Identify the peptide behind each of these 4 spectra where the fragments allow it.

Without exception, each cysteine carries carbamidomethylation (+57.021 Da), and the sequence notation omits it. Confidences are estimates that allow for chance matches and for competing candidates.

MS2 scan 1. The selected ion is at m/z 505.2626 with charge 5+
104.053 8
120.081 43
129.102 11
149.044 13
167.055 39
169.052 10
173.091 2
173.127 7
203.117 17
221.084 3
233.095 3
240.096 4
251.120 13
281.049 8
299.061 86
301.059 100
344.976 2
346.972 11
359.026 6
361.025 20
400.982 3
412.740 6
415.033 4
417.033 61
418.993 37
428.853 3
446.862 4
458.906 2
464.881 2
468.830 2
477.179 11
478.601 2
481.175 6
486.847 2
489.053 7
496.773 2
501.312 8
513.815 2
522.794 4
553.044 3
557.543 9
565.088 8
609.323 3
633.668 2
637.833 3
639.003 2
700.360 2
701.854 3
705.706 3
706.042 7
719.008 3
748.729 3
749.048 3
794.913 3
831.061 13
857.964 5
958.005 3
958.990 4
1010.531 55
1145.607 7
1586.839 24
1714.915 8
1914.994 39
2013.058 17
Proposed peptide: FMETVAEKALQEYRKKHREE 0.90
Calculated mass: 2521.2747 Da | Bond coverage: 8 of 19 | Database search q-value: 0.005 | Protein match: Clusterin (CLU, P10909)
Peak identities:
  104.053 immonium M
  120.081 immonium F
  251.120 a(2)
  637.833 y(9)^2+
  639.003 y(15)^3+
  701.854 y(10)^2+
  705.706 y(17)^3+
  706.042 y(17)^3+ M+1
  748.729 y(18)^3+
  857.964 y(13)^2+
  958.005 y(15)^2+
  1145.607 y(8)
  1586.839 y(12)
  1714.915 y(13)
  1914.994 y(15)

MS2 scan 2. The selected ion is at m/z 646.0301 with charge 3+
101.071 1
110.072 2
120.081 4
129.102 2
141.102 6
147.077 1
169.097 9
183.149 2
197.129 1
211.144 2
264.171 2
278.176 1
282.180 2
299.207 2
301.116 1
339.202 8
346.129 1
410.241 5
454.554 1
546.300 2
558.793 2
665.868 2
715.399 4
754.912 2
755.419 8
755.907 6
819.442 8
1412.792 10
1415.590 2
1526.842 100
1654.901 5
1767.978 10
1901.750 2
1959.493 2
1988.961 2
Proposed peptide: APLQPVTPLQLFEGRRN 0.90
Calculated mass: 1935.0690 Da | Bond coverage: 5 of 16 | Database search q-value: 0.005
Peak identities:
  101.071 immonium Q
  120.081 immonium F
  141.102 a(2)
  169.097 b(2)
  183.149 PL-28 internal
  197.129 PV internal
  211.144 PL internal
  264.171 b(3)-18
  282.180 b(3)
  339.202 PLQ internal
  410.241 b(4)
  665.868 y(11)^2+
  715.399 y(12)^2+
  754.912 y(13)-18^2+
  755.419 y(13)-17^2+
  819.442 y(14)-17^2+
  1526.842 y(13)
  1654.901 y(14)
  1767.978 y(15)

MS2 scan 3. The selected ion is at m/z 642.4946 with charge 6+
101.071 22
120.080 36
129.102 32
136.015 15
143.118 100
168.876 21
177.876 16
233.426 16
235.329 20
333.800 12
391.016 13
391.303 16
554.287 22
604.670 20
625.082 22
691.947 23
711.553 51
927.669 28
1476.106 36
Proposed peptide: unidentified

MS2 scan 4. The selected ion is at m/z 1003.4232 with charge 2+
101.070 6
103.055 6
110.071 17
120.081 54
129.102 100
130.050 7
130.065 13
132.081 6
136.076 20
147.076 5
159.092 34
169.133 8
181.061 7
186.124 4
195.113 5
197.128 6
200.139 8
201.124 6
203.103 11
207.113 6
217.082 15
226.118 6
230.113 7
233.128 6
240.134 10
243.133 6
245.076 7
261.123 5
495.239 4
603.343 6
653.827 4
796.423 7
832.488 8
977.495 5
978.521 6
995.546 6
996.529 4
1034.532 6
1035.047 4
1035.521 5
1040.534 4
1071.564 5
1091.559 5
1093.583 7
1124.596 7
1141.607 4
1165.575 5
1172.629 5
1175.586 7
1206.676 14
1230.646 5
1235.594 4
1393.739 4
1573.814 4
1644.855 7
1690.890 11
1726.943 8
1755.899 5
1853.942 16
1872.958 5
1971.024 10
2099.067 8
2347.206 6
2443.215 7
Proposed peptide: no confident match

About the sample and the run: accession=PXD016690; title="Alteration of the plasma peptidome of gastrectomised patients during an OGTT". Taxonomy: Homo sapiens. No digest: the peptides were measured without adding a protease. Data were collected on Q Exactive.